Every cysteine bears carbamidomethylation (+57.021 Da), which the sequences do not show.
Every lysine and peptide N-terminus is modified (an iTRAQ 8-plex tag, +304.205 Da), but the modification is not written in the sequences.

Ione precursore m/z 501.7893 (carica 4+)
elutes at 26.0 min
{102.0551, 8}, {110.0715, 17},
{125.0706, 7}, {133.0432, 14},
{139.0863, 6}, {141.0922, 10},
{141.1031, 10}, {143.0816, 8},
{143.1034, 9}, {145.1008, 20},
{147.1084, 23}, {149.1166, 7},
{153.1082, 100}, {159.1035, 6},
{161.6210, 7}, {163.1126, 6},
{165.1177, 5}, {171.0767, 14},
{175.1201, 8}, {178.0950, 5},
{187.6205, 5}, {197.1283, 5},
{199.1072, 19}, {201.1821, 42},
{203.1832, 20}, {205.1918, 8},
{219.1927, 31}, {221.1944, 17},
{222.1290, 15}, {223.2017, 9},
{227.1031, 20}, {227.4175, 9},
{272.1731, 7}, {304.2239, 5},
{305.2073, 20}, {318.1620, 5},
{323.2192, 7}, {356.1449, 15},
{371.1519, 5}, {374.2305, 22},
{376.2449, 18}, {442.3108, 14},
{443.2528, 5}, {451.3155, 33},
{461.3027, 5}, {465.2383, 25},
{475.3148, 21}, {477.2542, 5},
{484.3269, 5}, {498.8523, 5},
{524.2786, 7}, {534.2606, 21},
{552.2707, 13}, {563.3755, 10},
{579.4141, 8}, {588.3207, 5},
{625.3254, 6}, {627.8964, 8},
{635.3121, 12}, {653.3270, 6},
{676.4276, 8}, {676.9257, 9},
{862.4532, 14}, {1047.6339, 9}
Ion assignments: 451.3155 [y1+], 442.3108 [y2++], 498.8523 [y3++], 563.3755 [y4++], 627.8964 [y5++], 676.4276 [y6++], 465.2383 [b1+], 552.2707 [b2+], 653.3270 [b3+], 534.2606 [b2-H2O+], 635.3121 [b3-H2O+], 524.2786 [a2+], 625.3254 [a3+], 102.0551 [immonium E], 133.0432 [immonium C(cam)], 676.9257 [y6++ M+1]
Putative IDs:
1. CSTPEEIKK | 0.90
Mods: only the fixed ones | Calculated monoisotopic mass: 2003.1489 Da | Precursor mass error: -10.4 ppm | Share of listed intensity explained: 23% | Bond coverage: 8 of 8 | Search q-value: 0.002 | Precursor neutral mass: 2003.128 Da

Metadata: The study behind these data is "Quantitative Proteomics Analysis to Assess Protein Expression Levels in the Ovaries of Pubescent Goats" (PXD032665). The material is from Capra hircus. The protein sample was treated with trypsin for digestion. The data come from Q Exactive HF.